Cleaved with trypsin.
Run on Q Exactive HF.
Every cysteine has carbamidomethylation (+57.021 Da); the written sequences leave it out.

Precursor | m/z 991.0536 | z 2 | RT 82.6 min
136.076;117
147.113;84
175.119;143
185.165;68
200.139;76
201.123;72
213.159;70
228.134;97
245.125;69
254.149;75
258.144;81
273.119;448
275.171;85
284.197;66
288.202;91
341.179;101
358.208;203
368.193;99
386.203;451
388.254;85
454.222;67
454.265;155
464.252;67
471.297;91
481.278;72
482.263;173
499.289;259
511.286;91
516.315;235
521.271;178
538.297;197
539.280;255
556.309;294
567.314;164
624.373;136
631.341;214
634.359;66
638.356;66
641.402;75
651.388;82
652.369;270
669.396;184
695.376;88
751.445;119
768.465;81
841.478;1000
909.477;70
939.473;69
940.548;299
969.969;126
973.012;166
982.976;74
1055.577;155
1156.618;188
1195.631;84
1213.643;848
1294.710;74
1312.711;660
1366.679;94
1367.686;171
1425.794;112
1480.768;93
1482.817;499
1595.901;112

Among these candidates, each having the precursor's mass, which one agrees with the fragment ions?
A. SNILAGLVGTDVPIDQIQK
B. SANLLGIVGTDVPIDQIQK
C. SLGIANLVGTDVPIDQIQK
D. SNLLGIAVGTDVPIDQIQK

SANLLGIVGTDVPIDQIQK, option B. Count the b and y ions that match: 17 for A, 20 for B, 17 for C and 13 for D.

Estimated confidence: 99%
Annotated peaks: [(147.11, "y1 +K"), (275.17, "y2 +Q"), (388.25, "y3 +I"), (516.32, "y4 +Q"), (631.34, "y5 +D"), (841.48, "y7 +PI"), (940.55, "y8 +V"), (1055.58, "y9 +D"), (1156.62, "y10 +T"), (1213.64, "y11 +G"), (1312.71, "y12 +V"), (1425.79, "y13 +I"), (1482.82, "y14 +G"), (1595.90, "y15 +L"), (273.12, "b3 +SAN"), (386.20, "b4 +L"), (499.29, "b5 +L"), (556.31, "b6 +G"), (669.40, "b7 +I"), (768.47, "b8 +V"), (258.14, "y2-NH3"), (1195.63, "y11-H2O"), (1294.71, "y12-H2O"), (368.19, "b4-H2O"), (481.28, "b5-H2O"), (482.26, "b5-NH3"), (538.30, "b6-H2O"), (539.28, "b6-NH3"), (651.39, "b7-H2O"), (652.37, "b7-NH3"), (245.13, "a3"), (358.21, "a4"), (641.40, "a7"), (185.17, "int(IV-CO)"), (200.14, "int(NL-CO)"), (213.16, "int(IV)"), (228.13, "int(NL)"), (284.20, "int(LLG)"), (567.31, "int(PIDQI)"), (695.38, "int(PIDQIQ)")]